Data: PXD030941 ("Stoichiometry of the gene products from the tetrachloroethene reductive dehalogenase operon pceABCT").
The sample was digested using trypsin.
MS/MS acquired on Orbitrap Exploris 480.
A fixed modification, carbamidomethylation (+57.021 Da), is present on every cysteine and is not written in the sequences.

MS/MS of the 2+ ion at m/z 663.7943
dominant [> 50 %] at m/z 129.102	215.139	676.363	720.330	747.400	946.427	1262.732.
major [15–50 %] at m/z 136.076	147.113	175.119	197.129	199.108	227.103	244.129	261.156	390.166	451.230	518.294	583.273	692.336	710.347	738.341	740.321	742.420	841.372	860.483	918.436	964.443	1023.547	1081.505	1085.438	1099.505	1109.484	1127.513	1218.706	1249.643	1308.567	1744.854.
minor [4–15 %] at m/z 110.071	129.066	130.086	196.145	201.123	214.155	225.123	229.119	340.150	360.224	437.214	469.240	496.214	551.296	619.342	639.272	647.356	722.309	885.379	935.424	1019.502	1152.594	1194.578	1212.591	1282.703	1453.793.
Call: QIDETTSDFDR - fairly confident, 90%
Formula: C54H83N15O24
Precursor mass error: +0.4 ppm
Intensity explained: 12%
Backbone bonds with an ion: 6 of 10
Precursor neutral mass: 1325.574 Da
Fragment annotation:
175.12 → y1
437.21 → y3
639.27 → y5
740.32 → y6
841.37 → y7
1085.44 → y9
722.31 → y6-H2O
225.12 → b2-NH3
340.15 → b3-NH3
214.16 → a2
Likely also present: EIDKDHPEYLAGTGTVNK (3+, m/z 663.00): y1 147.11, y2 261.16, y3 360.22, y5 518.29, y6 619.34, y7 676.36, b6 738.34, y8 747.40, y9 860.48, b8 964.44, y10 1023.55, y11 1152.59, y12 1249.64, y16 1744.85